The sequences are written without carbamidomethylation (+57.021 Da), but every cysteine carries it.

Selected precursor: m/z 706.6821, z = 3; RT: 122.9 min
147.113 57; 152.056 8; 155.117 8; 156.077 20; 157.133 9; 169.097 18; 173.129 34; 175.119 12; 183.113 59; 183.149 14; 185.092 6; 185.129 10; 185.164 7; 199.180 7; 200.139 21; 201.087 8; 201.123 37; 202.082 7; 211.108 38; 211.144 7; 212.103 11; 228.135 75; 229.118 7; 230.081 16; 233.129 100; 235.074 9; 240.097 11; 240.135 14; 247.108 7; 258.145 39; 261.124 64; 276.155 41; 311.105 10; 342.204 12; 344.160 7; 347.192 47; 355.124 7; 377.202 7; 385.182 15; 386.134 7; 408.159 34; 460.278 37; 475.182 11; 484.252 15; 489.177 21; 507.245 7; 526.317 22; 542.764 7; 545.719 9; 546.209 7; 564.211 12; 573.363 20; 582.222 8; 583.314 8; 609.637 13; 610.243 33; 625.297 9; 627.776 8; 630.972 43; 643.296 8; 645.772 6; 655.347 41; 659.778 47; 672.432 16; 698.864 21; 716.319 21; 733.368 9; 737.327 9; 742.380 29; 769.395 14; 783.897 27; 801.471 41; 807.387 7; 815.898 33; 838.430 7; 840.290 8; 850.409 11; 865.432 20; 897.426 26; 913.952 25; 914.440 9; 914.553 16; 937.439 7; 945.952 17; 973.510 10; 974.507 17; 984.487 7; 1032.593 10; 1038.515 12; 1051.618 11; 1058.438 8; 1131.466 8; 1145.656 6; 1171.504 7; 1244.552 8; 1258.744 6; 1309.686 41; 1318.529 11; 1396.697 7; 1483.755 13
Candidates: not identified
Precursor neutral mass: 2117.024 Da

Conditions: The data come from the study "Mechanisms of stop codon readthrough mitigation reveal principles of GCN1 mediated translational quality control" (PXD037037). Species listed for the study: Caenorhabditis elegans and Homo sapiens. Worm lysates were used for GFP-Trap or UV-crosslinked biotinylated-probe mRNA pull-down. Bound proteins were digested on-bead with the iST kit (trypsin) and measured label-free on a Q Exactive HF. enzyme=trypsin. Run on Q Exactive HF, fragmented with HCD.